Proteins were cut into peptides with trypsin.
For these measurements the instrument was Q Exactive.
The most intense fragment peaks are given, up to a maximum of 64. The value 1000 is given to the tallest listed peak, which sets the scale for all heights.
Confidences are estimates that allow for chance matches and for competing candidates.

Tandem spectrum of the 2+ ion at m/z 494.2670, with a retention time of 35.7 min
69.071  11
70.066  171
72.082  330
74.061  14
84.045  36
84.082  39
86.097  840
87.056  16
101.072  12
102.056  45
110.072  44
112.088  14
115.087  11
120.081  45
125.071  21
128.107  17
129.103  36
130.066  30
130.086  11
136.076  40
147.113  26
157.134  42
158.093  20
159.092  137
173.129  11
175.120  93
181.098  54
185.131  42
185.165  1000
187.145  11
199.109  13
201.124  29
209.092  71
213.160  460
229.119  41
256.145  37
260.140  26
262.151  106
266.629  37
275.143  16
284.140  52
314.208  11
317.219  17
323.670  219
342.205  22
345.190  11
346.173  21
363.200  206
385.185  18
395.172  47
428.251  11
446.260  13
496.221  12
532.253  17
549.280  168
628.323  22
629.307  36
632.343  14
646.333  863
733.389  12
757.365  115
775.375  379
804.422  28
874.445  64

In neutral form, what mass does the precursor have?
986.519 Da, where the mass equals 2 times (m/z − 1.00728).

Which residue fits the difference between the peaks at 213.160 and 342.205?
The gap amounts to 129.045; the matching residue is glutamate (E) at residue mass 129.043.

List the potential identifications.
{"LVEPWTSR": "99%"}

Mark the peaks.
  185.165 a2
  646.333 y5
  86.097 L/I immonium
  213.160 b2
  775.375 y6
  72.082 V immonium
  323.670 y5++
  363.200 y3
  70.066 P immonium
  549.280 y4
  159.092 W immonium
  757.365 y6-H2O
  262.151 y2
  175.120 y1
  874.445 y7
  284.140 internal PW
  102.056 E immonium
  229.119 internal VE
  256.145 internal PW-CO
  266.629 y4-NH3++
  629.307 y5-NH3
  84.045 E-H2O immonium
  201.124 internal VE-CO
  628.323 y5-H2O
  342.205 b3
  346.173 y3-NH3
  158.093 y1-NH3
  385.185 internal PWT
  532.253 y4-NH3
  275.143 y4++
  112.088 R-NH3 immonium
  74.061 T immonium
  314.208 a3
  345.190 y3-H2O

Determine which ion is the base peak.
mz=185.165; ion=a2; description=the first 2 residues (LV), charge 1+, minus CO

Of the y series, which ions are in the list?
y1, y2, y3, y4, y5, y6 and y7.

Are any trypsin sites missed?
Zero.

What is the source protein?
Uncharacterized protein (MDCFG202_LOCUS518628, A0A9N8RP59, Gibberella zeae), residues 180 to 187 (not unique: other genes encoding it, 1).